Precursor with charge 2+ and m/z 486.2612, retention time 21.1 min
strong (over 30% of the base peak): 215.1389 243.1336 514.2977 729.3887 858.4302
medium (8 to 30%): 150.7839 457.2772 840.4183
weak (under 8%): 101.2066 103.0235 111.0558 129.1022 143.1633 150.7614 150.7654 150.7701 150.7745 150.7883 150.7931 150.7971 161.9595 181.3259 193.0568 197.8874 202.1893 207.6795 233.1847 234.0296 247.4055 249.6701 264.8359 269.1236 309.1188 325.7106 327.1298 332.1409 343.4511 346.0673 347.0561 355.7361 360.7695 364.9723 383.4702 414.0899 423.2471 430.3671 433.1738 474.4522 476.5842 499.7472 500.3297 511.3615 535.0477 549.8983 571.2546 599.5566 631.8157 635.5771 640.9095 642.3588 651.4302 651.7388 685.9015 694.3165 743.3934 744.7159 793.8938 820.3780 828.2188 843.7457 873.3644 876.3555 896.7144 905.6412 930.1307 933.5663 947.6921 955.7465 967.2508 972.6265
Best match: IESQGPNVK
How sure: very strong
Mods: none | Precursor error: -0.5 ppm | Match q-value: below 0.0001 | Protein's organism: Chlamydomonas reinhardtii
Assignments:
- 729.39: y7
- 215.14: a2
- 243.13: b2
- 514.30: y5
- 858.43: y8
- 840.42: y8-H2O
- 457.28: y4
- 642.36: y6
- 129.10: y1-H2O
- 269.12: int(GPN)

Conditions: Sample from Chlamydomonas reinhardtii. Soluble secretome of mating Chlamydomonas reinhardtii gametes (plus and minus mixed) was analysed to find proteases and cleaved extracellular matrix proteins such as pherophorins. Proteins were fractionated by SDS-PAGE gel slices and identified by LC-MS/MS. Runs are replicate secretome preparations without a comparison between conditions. Sample conditions: material: soluble secretome of mating gametes; extract: SDS-PAGE gel slice, tryptic digest. Enzymatic digestion was performed using trypsin. Source instrument: Orbitrap Fusion.